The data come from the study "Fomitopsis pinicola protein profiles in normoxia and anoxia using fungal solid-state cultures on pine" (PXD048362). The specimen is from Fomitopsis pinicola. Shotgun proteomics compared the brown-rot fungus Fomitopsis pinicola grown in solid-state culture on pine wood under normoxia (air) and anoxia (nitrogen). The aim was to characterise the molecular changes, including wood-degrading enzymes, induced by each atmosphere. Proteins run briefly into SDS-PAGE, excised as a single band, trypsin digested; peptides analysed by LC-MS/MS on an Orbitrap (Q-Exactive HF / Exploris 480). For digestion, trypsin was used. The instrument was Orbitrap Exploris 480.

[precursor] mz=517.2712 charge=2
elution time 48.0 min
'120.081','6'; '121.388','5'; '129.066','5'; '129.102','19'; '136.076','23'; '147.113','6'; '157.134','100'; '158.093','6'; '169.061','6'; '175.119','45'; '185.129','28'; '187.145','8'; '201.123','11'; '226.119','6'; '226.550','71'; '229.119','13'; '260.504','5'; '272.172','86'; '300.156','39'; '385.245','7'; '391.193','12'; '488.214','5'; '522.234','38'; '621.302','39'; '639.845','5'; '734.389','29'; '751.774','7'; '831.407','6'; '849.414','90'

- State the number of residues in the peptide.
  The peptide has 9 residues.

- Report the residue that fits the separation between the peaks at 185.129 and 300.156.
  The spacing of 115.027 matches aspartate (D), whose residue mass is 115.027.

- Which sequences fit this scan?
  AIDLVMSER
Chance of being right: 99%

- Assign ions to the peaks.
  a2: 157.134
y1-NH3: 158.093
y1: 175.119
b2: 185.129
ID-CO internal: 201.123
ID internal: 229.119
b3: 300.156
y3: 391.193
y4: 522.234
y5: 621.302
y6: 734.389
y7-H2O: 831.407
y7: 849.414

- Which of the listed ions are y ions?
  y1, y3, y4, y5, y6 and y7.

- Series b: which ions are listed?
  b2 and b3.

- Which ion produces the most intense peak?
  The peak at m/z 157.134 is a2: the first 2 residues (AI), charge 1+, minus CO.

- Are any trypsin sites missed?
  No, none.